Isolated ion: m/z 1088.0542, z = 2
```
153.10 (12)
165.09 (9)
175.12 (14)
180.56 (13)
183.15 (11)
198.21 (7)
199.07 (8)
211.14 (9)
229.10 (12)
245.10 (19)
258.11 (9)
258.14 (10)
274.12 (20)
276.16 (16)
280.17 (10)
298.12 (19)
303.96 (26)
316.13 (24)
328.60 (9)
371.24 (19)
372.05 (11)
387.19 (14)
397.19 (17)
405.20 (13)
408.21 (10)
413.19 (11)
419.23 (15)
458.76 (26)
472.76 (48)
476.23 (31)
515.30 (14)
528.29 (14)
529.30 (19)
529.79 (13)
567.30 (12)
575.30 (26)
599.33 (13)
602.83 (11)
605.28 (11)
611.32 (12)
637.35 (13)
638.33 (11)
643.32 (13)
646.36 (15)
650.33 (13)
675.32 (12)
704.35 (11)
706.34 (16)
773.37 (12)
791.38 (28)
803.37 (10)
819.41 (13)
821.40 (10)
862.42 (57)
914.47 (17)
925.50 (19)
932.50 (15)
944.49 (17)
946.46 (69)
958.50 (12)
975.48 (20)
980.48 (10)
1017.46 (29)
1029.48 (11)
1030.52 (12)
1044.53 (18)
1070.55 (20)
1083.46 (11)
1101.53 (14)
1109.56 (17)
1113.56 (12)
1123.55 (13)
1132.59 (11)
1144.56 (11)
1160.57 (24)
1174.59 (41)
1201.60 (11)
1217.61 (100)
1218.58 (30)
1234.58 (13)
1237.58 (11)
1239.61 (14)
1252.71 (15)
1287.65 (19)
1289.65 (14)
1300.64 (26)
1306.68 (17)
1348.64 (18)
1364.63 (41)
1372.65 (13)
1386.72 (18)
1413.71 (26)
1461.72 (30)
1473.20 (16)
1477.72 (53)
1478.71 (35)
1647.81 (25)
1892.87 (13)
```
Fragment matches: [(276.16, "y2 +EK"), (405.20, "y3 +E"), (476.23, "y4 +A"), (575.30, "y5 +V"), (704.35, "y6 +E"), (791.38, "y7 +S"), (862.42, "y8 +A"), (975.48, "y9 +I"), (1160.57, "y11 +AN"), (1217.61, "y12 +G"), (1364.63, "y13 +M(+15.99)"), (1477.72, "y14 +L"), (946.46, "y18++"), (599.33, "b6"), (958.50, "b9 +VLM(+15.99)"), (258.14, "y2-H2O"), (387.19, "y3-H2O"), (773.37, "y7-H2O"), (1300.64, "y13-CH4SO"), (914.47, "y18-CH4SO++"), (153.10, "b2-H2O"), (298.12, "internal PMS-H2O"), (316.13, "internal PMS"), (528.29, "internal PMSVL"), (675.32, "internal PMSVLM(+15.99)")]
Assignment: LGIPMSVLM(+15.99)GANIASEVAEEK
Assignment confidence: low, 50%
Could also be: LGIPM(+15.99)SVLMGANIASEVAEEK - low, 50%
The site of the modification is ambiguous.
Species: Mus musculus; Neutral mass: 2174.094 Da

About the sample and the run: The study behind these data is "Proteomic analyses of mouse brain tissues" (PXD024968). Source species: Mus musculus. Cleaved with trypsin. Mass spectrometer Q Exactive HF, fragmentation HCD.